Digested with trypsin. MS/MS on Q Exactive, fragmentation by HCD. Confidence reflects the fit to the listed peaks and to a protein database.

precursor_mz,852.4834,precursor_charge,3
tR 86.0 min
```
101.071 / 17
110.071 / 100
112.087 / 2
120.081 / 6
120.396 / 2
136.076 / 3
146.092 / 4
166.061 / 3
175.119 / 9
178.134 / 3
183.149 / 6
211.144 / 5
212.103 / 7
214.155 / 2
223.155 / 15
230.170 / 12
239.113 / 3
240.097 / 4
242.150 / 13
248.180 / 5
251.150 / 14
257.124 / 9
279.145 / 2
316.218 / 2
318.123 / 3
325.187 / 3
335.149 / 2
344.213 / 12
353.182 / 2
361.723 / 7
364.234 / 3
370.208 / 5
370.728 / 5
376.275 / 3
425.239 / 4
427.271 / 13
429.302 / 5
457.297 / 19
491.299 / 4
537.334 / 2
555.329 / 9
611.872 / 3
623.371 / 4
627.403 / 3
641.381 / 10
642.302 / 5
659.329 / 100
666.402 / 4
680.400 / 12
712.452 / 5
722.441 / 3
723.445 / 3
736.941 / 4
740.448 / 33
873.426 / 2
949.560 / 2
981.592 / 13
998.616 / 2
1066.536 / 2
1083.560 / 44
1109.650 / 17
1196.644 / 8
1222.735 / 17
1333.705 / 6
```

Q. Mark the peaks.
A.
mz,ion
101.07,imm. Q
110.07,imm. H
112.09,imm. R-NH3
175.12,y1
183.15,int(LP-CO)
211.14,int(LP)
212.10,int(PN)
214.16,int(LQ-CO)
223.16,int(IH-CO)
230.17,cleaved tag
242.15,int(LQ)
251.15,int(IH)
257.12,int(QQ)
316.22,a1
318.12,y2-NH3
325.19,int(PNI)
335.15,y2
344.21,b1
364.23,int(IHL)
370.21,int(LQQ)
425.24,int(PIVD)
429.30,a2
457.30,b2
623.37,b4-H2O
641.38,b4
642.30,y5-NH3
659.33,y5
680.40,b10^2
712.45,a5
722.44,b5-H2O
736.94,b11^2
740.45,b5
873.43,y7
981.59,b7
1066.54,y9-NH3
1083.56,y9
1109.65,b8
1196.64,y10
1222.74,b9
1333.71,y11

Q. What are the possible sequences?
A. (+229.16)-NLPSVLQQIHLPIVDPNIC(+57.02)R, 0.99